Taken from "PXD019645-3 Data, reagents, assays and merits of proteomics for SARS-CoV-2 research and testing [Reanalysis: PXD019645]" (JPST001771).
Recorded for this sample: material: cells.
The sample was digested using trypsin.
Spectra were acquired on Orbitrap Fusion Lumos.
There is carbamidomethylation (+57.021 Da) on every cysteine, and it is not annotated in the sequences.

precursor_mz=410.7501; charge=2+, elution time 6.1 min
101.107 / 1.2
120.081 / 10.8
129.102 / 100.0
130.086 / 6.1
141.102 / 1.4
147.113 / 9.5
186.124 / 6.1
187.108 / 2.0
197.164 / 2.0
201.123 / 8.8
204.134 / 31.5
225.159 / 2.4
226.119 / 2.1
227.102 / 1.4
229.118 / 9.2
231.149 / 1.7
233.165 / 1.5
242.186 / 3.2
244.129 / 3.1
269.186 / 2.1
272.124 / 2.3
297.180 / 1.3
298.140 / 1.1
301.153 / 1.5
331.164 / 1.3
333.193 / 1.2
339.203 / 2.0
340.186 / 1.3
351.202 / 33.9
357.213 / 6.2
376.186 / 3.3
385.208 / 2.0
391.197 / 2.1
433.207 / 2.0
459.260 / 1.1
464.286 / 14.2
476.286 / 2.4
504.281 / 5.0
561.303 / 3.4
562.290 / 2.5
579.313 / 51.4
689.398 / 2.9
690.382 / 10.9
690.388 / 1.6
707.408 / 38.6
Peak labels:
mz,ion
129.10,y1-H2O
579.31,y5
707.41,y6
351.20,y3
204.13,y2
464.29,y4
690.38,y6-NH3
120.08,immonium F
147.11,y1
229.12,internal DL
201.12,internal DL-CO
357.21,b3
186.12,y2-H2O
130.09,y1-NH3
504.28,internal KDLF
561.30,y5-H2O
376.19,internal DLF
242.19,b2
244.13,internal KD
689.40,y6-H2O
562.29,y5-NH3
225.16,b2-NH3
433.21,internal DLFG
339.20,b3-H2O
187.11,y2-NH3
340.19,b3-NH3
333.19,y3-H2O
101.11,immonium K
Likeliest peptide: LKDLFGK
Confidence: secure, 99%
Molecular formula: C39H65N9O10 | Monoisotopic mass: 819.4854 Da | Intensity explained: 93% | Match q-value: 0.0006 | Measured neutral mass: 819.486 Da | Order not shown by the fragments: none